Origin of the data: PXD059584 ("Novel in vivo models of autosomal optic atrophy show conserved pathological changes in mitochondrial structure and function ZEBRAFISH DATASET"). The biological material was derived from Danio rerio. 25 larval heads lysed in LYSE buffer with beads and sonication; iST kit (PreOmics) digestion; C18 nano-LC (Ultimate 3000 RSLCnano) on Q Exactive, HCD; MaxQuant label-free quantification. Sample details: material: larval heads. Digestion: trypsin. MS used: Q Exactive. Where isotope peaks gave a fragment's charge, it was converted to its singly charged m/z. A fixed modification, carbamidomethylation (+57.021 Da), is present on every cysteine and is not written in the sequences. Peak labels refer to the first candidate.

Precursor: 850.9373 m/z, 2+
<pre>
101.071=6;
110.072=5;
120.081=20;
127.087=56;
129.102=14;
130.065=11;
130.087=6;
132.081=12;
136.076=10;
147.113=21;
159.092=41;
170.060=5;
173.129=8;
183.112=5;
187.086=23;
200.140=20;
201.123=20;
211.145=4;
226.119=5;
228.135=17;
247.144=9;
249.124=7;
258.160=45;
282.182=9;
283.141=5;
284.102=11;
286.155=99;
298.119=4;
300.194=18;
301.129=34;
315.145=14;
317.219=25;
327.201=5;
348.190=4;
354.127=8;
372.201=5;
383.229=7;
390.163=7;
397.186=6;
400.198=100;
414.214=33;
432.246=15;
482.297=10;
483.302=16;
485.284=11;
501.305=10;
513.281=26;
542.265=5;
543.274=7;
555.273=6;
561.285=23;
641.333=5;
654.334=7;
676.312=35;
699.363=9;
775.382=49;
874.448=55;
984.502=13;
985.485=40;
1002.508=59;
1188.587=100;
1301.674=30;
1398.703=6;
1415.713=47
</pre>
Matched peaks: 101.071 imm. Q | 129.102 y1-H2O | 130.087 y1-NH3 | 147.113 y1 | 159.092 imm. W | 200.140 internal NL-CO | 228.135 internal NL | 258.160 a2 | 286.155 b2 | 300.194 y3-NH3 | 301.129 internal WN | 315.145 internal WQ | 317.219 y3 | 327.201 internal QVV | 372.201 a3 | 400.198 b3 | 414.214 internal WNL | 432.246 y4 | 485.284 a4 | 513.281 b4 | 543.274 y5-H2O | 561.285 y5 | 676.312 y6 | 699.363 b5 | 775.382 y7 | 874.448 y8 | 984.502 y9-H2O | 985.485 y9-NH3 | 1002.508 y9 | 1188.587 y10 | 1301.674 y11 | 1415.713 y12
Sequence: VWNLWQVVDEDGLK [0.99]
Mods: none | Formula: C79H117N19O23 | Error: +1.8 ppm | Explained intensity: 76% | Bonds covered: 11 of 13 | Observed mass: 1699.860 Da